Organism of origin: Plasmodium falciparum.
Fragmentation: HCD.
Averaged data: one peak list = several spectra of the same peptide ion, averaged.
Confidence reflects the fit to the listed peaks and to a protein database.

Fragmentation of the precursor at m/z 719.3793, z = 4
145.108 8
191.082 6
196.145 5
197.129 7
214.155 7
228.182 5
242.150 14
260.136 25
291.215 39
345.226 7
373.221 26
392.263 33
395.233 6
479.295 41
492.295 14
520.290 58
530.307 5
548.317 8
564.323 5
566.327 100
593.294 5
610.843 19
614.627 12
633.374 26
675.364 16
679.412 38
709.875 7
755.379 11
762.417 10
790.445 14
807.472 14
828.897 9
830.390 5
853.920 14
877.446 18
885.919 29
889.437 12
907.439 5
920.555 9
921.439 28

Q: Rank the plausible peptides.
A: (+144.10)-DIFIEDAK(+144.10)EC(+57.02)M(+15.99)NALLQISSTK(+144.10)
Estimated probability: 99%

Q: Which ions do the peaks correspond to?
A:
566.33 y4
520.29 b3
479.30 y3
291.22 y1
679.41 y5
392.26 y2
885.92 b12(2+)
921.44 b13(2+)
373.22 b2
633.37 b4
260.14 b1
610.84 b8(2+)
877.45 b6
675.36 b9(2+)
790.45 y6-NH3
492.30 a3
807.47 y6
242.15 int. LQ
755.38 b10(2+)
762.42 b5
828.90 b11(2+)
920.56 y7
548.32 y4-H2O
145.11 cleaved tag
345.23 a2
214.16 int. LQ-CO
395.23 y6-H2O(2+)